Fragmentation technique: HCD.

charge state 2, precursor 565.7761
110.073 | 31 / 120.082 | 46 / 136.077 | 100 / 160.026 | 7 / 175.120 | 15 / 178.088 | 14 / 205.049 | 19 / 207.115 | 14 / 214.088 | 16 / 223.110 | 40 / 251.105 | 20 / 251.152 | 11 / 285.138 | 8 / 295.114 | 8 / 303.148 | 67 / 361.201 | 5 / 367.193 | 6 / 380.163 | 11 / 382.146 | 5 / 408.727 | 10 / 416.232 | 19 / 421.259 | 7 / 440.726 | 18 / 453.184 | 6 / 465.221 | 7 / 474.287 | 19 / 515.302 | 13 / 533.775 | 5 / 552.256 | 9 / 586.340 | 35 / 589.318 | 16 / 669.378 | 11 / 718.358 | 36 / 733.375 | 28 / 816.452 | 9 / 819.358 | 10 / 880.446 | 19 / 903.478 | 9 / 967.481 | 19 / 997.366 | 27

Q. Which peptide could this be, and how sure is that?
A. YSFM(ox)AVIHF, 0.99

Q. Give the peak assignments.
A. 110.073 = Imm-H, 120.082 = Imm-F, 136.077 = Imm-Y, 223.110 = a2, 251.105 = b2, 251.152 = internal-IH, 285.138 = y2-H2O, 295.114 = internal-FM(ox), 303.148 = y2, 367.193 = y6^2, 380.163 = b3-H2O, 382.146 = internal-SFM(ox), 408.727 = y7-CH4SO^2, 416.232 = y3, 421.259 = internal-AVIH, 440.726 = y7^2, 453.184 = internal-SFM(ox)A, 465.221 = internal-FM(ox)AV, 515.302 = y4, 533.775 = parent-CH4SO^2, 586.340 = y5, 669.378 = y6-CH4SO, 733.375 = y6, 816.452 = y7-CH4SO, 880.446 = y7, 903.478 = y8-CH4SO, 967.481 = y8

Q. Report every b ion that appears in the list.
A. b2.